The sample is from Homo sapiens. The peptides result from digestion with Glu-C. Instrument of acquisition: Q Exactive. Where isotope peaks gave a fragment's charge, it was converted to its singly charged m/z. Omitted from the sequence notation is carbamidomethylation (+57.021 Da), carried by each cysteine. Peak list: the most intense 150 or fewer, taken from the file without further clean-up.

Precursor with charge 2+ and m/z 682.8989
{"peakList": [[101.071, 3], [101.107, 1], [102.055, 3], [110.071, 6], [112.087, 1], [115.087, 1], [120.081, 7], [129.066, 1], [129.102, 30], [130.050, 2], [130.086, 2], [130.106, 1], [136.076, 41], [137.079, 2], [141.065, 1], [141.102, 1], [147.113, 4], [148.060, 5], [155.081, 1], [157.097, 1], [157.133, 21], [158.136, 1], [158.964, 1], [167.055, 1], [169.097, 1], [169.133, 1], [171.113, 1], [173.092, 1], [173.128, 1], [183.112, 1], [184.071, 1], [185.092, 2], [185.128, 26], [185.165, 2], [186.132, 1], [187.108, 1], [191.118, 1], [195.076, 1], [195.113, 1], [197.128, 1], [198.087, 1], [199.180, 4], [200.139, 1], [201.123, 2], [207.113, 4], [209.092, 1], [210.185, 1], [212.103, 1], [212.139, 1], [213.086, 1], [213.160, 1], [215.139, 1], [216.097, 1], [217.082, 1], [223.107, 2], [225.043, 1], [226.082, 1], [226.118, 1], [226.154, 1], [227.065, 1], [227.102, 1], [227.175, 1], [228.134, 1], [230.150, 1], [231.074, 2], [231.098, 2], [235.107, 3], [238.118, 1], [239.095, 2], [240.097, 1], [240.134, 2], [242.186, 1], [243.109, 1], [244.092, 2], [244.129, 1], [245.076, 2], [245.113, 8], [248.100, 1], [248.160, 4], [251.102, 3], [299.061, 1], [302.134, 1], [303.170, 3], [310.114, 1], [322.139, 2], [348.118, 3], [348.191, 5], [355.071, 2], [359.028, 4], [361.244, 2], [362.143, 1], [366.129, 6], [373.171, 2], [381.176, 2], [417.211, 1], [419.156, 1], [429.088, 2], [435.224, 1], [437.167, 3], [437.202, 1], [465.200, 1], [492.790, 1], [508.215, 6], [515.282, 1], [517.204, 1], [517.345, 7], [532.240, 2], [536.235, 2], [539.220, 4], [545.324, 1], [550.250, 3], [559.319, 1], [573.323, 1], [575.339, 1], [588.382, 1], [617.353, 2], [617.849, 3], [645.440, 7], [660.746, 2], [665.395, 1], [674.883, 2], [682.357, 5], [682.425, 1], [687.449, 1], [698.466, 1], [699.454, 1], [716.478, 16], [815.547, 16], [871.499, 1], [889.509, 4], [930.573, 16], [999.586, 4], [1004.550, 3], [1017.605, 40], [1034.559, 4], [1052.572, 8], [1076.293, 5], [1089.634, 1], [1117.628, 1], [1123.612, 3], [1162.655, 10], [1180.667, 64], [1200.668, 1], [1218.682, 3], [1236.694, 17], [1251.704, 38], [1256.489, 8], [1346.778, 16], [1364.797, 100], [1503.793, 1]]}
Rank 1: IAYSDVAKRLTK, probability 99%
Modifications: none; Calculated mass: 1363.7823 Da; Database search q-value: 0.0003; Protein match: Chloride intracellular channel protein 4 (CLIC4, Q9Y696); Location: 242-253; Protein's organism: Homo sapiens
Interpreted peaks: [(101.107, "immonium K"), (112.087, "immonium R-NH3"), (129.102, "y1-H2O"), (130.086, "y1-NH3"), (130.106, "y1-H2O isotope"), (136.076, "immonium Y"), (137.079, "immonium Y isotope"), (147.113, "y1"), (157.133, "a2"), (158.136, "a2 isotope"), (171.113, "internal VA"), (185.128, "b2"), (186.132, "b2 isotope"), (197.128, "internal LT-H2O"), (200.139, "internal AK"), (207.113, "internal AY-CO"), (215.139, "internal LT"), (223.107, "internal YS-CO"), (230.150, "y2-H2O"), (235.107, "internal AY"), (248.160, "y2"), (251.102, "internal YS"), (302.134, "internal SDV"), (322.139, "internal AYS"), (348.118, "internal YSD-H2O"), (348.191, "b3"), (361.244, "y3"), (366.129, "internal YSD"), (373.171, "internal SDVA"), (417.211, "b4-H2O"), (435.224, "b4"), (437.167, "internal AYSD"), (465.200, "internal YSDV"), (517.345, "y4"), (532.240, "b5-H2O"), (550.250, "b5"), (559.319, "b10++"), (617.353, "y11-H2O++"), (617.849, "y11-NH3++"), (645.440, "y5"), (698.466, "y6-H2O"), (699.454, "y6-NH3"), (716.478, "y6"), (815.547, "y7"), (930.573, "y8"), (999.586, "y9-H2O"), (1004.550, "b9"), (1017.605, "y9"), (1089.634, "a10"), (1117.628, "b10"), (1162.655, "y10-H2O"), (1180.667, "y10"), (1200.668, "b11-H2O"), (1218.682, "b11"), (1251.704, "y11")]